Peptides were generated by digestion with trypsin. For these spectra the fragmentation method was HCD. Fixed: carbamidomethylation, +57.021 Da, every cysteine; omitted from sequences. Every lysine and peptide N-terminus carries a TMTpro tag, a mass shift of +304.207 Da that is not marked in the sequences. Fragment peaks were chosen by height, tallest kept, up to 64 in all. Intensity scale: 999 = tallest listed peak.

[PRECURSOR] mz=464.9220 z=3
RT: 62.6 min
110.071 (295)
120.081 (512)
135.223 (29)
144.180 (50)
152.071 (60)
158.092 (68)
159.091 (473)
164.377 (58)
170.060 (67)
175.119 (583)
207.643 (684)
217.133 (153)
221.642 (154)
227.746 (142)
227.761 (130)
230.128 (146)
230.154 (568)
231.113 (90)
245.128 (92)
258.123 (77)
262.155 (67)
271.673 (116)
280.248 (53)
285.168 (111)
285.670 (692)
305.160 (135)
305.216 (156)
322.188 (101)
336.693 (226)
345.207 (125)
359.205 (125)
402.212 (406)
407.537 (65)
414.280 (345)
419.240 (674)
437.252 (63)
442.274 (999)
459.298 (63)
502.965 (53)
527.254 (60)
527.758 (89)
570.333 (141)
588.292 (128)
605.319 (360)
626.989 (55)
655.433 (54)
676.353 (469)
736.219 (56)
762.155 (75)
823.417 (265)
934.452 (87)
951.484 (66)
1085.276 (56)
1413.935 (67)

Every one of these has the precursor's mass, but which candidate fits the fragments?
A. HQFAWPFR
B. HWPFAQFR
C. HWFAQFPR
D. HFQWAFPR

A, peptide HQFAWPFR.

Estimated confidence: very high
Peak labels: 110.071 Imm-H, 120.081 Imm-F, 158.092 y1-NH3, 159.091 Imm-W, 175.119 y1, 217.133 int(PF-CO), 221.642 b1 2+, 230.128 int(AW-CO), 245.128 int(PF), 258.123 int(AW), 285.670 b2 2+, 305.160 y2-NH3, 305.216 whole tag, 322.188 y2, 359.205 b3 2+, 402.212 y3-NH3, 414.280 a1, 419.240 y3, 442.274 b1, 570.333 b2, 588.292 y4-NH3, 605.319 y4, 676.353 y5, 823.417 y6, 934.452 y7-NH3, 951.484 y7